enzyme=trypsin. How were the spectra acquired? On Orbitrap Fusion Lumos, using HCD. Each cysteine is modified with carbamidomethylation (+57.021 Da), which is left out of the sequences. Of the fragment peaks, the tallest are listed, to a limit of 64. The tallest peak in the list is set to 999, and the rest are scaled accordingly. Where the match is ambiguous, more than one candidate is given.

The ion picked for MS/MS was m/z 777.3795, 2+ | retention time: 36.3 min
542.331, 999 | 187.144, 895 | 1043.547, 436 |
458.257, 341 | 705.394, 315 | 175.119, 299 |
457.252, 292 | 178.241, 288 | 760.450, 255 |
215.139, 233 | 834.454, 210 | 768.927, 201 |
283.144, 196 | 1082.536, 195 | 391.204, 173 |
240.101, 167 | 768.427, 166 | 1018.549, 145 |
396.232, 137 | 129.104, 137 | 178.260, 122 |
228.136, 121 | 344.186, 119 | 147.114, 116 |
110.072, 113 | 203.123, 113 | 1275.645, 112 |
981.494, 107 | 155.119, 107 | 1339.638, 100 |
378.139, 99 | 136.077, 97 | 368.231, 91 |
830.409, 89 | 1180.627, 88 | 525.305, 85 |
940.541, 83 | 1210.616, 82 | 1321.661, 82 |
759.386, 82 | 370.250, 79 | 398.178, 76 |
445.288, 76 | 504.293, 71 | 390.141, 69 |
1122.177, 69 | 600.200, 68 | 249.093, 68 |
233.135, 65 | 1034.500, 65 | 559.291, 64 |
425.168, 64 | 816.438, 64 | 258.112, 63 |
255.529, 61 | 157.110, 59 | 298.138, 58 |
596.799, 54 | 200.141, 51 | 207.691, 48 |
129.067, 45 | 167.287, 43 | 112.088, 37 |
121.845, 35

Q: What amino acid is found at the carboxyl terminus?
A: It is lysine (K).

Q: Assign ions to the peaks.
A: 147.114 [y1 +K], 445.288 [y4 +GQI], 542.331 [y5 +P], 705.394 [y6 +Y], 834.454 [y7 +E], 981.494 [y8 +M(+15.99)], 1082.536 [y9 +T], 1339.638 [y11 +EQ], 215.139 [b2 +TI], 344.186 [b3 +E], 129.104 [y1-H2O], 370.250 [y3-H2O], 525.305 [y5-NH3], 816.438 [y7-H2O], 596.799 [y10-H2O++], 187.144 [a2], 283.144 [internal PGQ], 378.139 [internal TM(+15.99)E], 136.077 [imm(Y)]

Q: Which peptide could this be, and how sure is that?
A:
  TIEQTM(+15.99)EYPGQIK (confident)

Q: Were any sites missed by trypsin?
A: Count: 0.

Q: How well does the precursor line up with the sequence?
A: The error is +0.1 ppm relative to the theoretical m/z of 777.3794.

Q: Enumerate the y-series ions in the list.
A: y1, y4, y5, y6, y7, y8, y9 and y11.

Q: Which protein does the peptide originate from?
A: Ribonuclease Y (rny, Q2RJJ4), residues 478 to 490 (not unique: other genes encoding it, 1).